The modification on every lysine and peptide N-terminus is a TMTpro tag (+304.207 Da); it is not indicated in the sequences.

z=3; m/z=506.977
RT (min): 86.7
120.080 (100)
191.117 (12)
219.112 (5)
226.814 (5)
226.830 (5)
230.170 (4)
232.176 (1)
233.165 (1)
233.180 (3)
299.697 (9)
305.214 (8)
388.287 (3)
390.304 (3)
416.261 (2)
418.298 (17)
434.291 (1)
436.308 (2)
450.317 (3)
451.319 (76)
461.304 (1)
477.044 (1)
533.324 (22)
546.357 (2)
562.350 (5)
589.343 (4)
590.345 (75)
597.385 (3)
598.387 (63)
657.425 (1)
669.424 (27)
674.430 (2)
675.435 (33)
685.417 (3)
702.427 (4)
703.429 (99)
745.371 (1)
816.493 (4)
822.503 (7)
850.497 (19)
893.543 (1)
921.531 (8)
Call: LN(+0.98)GLFAFK (high, 99%)
Modifications: deamidation on N2 | Monoisotopic mass: 1517.9103 Da | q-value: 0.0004 | Protein's organism: Bdellovibrio bacteriovorus
Labelled peaks: y1 = 451.319 | y2 = 598.387 | y2++ = 299.697 | y3 = 669.424 | y4 = 816.493 | b1 = 418.298 | b2 = 533.324 | b3 = 590.345 | b4 = 703.429 | b5 = 850.497 | b6 = 921.531 | y1-NH3 = 434.291 | b4-H2O = 685.417 | a1 = 390.304 | a3 = 562.350 | a4 = 675.435 | a5 = 822.503 | a6 = 893.543 | int. FA-CO = 191.117 | int. FA = 219.112 | imm. F = 120.080 | intact tag = 305.214

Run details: Cleavage enzyme: trypsin. The instrument used was Orbitrap Fusion Lumos.